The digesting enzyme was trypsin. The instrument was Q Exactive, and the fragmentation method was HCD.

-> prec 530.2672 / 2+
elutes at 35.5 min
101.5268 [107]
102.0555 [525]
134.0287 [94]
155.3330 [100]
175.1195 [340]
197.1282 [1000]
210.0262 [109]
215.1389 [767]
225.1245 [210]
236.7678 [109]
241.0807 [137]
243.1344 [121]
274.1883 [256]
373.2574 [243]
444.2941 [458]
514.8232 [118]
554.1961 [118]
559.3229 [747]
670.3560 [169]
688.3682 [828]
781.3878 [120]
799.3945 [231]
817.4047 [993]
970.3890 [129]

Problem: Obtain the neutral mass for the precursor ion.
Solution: 1058.520 Da; that is (m/z − 1.00728) times 2.

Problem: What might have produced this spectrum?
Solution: ELEEDAVVR
Confidence: 99%

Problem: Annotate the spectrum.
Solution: 817.4047 -> y7 | 688.3682 -> y6 | 215.1389 -> a2 | 559.3229 -> y5 | 102.0555 -> a1 | 444.2941 -> y4 | 175.1195 -> y1 | 274.1883 -> y2 | 373.2574 -> y3 | 799.3945 -> y7-H2O | 225.1245 -> b2-H2O | 670.3560 -> y6-H2O | 243.1344 -> b2

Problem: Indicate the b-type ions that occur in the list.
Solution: b2.

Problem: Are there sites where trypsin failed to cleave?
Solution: Zero missed sites.

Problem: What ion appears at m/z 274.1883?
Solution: m/z 274.1883 represents y2, namely the last 2 residues (VR), charge 1+.